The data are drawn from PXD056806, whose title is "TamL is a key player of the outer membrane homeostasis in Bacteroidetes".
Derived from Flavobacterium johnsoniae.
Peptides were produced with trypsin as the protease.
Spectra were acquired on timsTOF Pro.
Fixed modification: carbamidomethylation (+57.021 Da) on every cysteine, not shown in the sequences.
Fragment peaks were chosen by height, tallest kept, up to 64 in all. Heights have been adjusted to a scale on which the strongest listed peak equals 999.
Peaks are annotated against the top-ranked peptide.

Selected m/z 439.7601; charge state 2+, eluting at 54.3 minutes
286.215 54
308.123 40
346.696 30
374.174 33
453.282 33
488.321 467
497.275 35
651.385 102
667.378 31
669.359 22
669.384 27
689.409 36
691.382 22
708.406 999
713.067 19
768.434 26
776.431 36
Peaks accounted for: 488.32 is y4 | 651.39 is y5 | 708.41 is y6 | 691.38 is y6-NH3 | 308.12 is GYS internal
Leading candidate: GIGYSLLR 90%
Formula: C40H67N11O11; Calculated mass: 877.5022 Da; Precursor error: +4.0 ppm; Intensity explained: 81%; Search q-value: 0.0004; Residues whose order the peaks leave open: G1-I2, S5-R8